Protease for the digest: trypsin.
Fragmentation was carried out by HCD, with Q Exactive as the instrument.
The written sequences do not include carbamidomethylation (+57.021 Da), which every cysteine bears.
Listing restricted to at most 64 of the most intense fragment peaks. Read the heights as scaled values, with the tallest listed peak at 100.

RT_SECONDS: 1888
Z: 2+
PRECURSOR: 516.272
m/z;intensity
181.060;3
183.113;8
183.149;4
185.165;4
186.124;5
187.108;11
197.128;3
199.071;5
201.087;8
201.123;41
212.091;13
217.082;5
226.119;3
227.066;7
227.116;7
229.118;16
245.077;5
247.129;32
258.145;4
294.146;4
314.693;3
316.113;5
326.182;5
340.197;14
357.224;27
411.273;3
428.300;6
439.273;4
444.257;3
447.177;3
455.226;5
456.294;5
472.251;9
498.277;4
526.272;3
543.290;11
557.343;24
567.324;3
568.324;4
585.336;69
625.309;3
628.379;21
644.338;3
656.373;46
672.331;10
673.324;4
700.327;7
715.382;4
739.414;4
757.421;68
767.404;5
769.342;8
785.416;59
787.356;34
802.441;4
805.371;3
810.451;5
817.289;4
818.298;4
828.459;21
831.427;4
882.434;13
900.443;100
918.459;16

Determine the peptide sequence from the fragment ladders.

Taking the precursor at m/z 516.272 with its charge of 2+, we get a neutral mass of 1030.529 Da.

y ions read from the C-terminal end; the starting point is water plus a proton (19.018):
y2 247.129: +228.111 = a gap, perhaps D + L/I, or E + V, or M + P
y 831.427: +584.298 = residues not identified by this step
y 918.459: +87.032 = S
Delta mass, final y ion to intact peptide (MH+): 113.08 = L/I

b series, read from the N-terminus, beginning at a proton (1.007):
b2 201.123: +200.116 = a gap, perhaps L/I + S, or T + V
b3 357.224: +156.101 = R
b4 456.294: +99.070 = V
b5 585.336: +129.042 = E
b6 656.373: +71.037 = A
b7 785.416: +129.043 = E
b8 900.443: +115.027 = D
From the last b ion to the whole peptide (MH+, less water): 113.08 = L/I

The peptide ISRVEAEDL is the match, with a theoretical mass of 1030.529 Da. The masses do not tell L from I, so that choice is not read from the ladders.

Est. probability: 0.99
Assignments: 900.443 = b8 | 585.336 = b5 | 757.421 = a7 | 785.416 = b7 | 656.373 = b6 | 201.123 = b2 | 247.129 = y2 | 357.224 = b3 | 557.343 = a5 | 628.379 = a6 | 229.118 = y2-H2O | 918.459 = y8 | 340.197 = b3-NH3 | 882.434 = b8-H2O | 472.251 = int SRVE | 201.087 = int EA | 183.113 = b2-H2O | 227.066 = int ED-H2O | 428.300 = a4 | 456.294 = b4 | 245.077 = int ED | 767.404 = b7-H2O | 316.113 = int AED | 217.082 = int ED-CO | 831.427 = y7 | 567.324 = b5-H2O